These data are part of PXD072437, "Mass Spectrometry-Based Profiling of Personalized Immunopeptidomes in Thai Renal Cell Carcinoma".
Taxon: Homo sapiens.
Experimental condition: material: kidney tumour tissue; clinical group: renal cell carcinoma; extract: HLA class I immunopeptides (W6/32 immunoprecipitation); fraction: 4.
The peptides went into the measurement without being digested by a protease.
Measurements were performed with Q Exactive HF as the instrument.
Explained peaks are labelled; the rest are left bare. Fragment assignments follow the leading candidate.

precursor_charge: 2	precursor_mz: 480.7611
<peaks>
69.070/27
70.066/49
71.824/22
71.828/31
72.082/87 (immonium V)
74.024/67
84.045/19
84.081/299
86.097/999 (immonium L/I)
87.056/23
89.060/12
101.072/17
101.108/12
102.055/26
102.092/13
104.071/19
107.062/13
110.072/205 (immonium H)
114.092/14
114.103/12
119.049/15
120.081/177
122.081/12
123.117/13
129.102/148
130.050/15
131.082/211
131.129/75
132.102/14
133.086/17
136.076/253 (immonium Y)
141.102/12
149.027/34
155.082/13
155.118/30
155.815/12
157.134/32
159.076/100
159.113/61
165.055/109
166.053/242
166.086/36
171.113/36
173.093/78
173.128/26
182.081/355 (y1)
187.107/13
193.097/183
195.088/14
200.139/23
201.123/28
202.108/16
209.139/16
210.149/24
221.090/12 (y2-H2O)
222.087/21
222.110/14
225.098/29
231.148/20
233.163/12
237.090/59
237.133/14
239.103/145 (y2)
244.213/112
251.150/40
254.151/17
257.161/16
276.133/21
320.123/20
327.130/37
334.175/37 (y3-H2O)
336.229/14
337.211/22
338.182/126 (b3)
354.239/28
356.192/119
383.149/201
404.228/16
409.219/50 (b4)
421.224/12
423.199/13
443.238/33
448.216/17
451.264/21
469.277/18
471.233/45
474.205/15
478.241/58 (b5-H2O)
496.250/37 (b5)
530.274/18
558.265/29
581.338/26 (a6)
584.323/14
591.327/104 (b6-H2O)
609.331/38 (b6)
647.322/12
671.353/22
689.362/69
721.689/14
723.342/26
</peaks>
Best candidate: THVASLLGY (99%)
Molecular formula: C44H69N11O13 | Calculated mass: 959.5076 Da | Error: +0.0 ppm | Backbone bonds with an ion: 6 of 8